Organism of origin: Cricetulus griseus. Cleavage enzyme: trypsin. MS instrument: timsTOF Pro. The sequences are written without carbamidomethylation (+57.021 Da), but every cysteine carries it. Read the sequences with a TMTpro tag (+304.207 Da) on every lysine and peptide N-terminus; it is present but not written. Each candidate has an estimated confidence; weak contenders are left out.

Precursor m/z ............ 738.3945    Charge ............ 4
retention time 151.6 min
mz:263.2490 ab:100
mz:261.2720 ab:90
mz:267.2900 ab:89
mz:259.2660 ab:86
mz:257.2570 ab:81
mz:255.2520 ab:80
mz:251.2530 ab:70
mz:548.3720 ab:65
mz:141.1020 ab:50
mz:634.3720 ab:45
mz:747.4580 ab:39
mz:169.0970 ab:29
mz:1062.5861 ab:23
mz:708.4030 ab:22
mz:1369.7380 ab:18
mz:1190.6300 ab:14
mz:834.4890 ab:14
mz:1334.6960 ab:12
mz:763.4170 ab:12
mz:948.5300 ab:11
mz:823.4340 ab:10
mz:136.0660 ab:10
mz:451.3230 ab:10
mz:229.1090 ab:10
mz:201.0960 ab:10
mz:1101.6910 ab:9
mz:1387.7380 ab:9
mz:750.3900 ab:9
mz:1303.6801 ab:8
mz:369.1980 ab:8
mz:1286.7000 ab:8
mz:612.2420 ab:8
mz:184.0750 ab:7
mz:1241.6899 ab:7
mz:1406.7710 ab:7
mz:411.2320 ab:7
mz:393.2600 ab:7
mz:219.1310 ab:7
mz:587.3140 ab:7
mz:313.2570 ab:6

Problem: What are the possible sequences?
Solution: TLDLSNNQLTEIPAELADCPK
Reliability: 99%

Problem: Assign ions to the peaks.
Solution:
451.32 → y1
548.37 → y2
634.37 → b3
708.40 → y3
747.46 → b4
823.43 → y4
834.49 → b5
948.53 → b6
1062.59 → b7
1190.63 → b8
1286.70 → b9-NH3
1387.74 → b10-NH3

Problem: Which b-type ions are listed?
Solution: b3, b4, b5, b6, b7 and b8.

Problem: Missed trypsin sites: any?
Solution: Count: 0.